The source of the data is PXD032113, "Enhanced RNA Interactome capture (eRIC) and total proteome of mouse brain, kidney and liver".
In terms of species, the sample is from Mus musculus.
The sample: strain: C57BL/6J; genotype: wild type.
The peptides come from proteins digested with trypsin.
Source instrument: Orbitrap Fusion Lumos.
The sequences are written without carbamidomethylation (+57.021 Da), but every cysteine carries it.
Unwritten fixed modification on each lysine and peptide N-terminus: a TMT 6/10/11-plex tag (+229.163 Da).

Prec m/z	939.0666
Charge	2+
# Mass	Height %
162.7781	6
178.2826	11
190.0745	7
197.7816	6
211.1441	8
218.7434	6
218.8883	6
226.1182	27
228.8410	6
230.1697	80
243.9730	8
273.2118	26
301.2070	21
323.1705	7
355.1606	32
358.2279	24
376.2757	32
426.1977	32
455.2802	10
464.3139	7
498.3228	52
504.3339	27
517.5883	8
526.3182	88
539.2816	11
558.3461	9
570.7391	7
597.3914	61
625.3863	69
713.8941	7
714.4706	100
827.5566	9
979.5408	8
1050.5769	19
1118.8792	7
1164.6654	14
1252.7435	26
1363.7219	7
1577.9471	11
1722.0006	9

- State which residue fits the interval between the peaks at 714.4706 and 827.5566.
  Measured gap 113.0860 versus residue mass 113.0841: a match to leucine or isoleucine (L/I).

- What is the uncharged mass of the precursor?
  1876.119 Da; that is (m/z − 1.00728) times 2.

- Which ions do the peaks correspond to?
  y_1 = 376.2757; y_2 = 504.3339; y_4 = 714.4706; y_5 = 827.5566; y_9 = 1252.7435; b_1 = 301.2070; b_2 = 358.2279; b_3 = 455.2802; b_4 = 526.3182; b_5 = 625.3863; b_8 = 979.5408; b_9 = 1050.5769; a_1 = 273.2118; a_4 = 498.3228; a_5 = 597.3914; internal IP = 211.1441; internal PQ = 226.1182; internal PQE = 355.1606; internal PQEA = 426.1977; internal PQEAI = 539.2816; whole tag = 230.1697

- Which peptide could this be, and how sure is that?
  AGPAVPQEAIPLQK, 99%

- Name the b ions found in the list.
  b1, b2, b3, b4, b5, b8 and b9.

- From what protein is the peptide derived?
  Extracellular matrix protein 1 (Ecm1, Q61508), residues 107 to 120; number of other genes with the same peptide: 2.

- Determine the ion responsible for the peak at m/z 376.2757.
  m/z 376.2757: y_1, the last residue (K), charge 1+.